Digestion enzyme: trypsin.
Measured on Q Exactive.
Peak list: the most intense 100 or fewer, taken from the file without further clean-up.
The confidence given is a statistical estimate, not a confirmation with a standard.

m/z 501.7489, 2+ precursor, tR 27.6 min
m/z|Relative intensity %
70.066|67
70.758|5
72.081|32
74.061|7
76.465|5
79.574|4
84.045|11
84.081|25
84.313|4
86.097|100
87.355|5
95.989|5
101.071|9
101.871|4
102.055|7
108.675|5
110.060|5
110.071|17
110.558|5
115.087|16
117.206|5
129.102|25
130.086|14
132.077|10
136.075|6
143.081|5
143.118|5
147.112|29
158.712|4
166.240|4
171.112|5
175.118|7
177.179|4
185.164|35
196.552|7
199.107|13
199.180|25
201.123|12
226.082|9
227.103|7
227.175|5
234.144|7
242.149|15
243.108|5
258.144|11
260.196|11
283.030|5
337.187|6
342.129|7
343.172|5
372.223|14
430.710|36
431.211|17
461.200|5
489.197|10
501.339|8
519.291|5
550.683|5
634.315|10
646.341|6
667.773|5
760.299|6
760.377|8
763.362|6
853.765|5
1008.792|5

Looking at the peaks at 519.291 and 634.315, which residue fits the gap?
The separation is 115.024, consistent with aspartate (D) at residue mass 115.027.

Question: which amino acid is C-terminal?
The residue is lysine (K).

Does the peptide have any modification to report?
No, none.

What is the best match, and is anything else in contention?
AAPEDFPQK, near certain

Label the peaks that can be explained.
| m/z | ion |
|---|---|
| 70.07 | imm. P |
| 430.71 | y7++ |
| 147.11 | y1+ |
| 129.10 | y1-H2O+ |
| 84.08 | imm. K-NH3 |
| 431.21 | y7++ iso1 |
| 115.09 | a2+ |
| 372.22 | y3+ |
| 130.09 | y1-NH3+ |
| 258.14 | y2-NH3+ |
| 84.05 | imm. E-H2O |
| 634.32 | y5+ |
| 489.20 | PEDF internal |
| 101.07 | imm. Q |
| 102.06 | imm. E |
| 342.13 | PED internal |
| 763.36 | y6+ |
| 143.08 | b2+ |
| 519.29 | y4+ |

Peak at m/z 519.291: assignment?
The signal at m/z 519.291 corresponds to y4+, namely the last 4 residues (FPQK), charge 1+.

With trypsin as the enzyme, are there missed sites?
Missed sites: 0.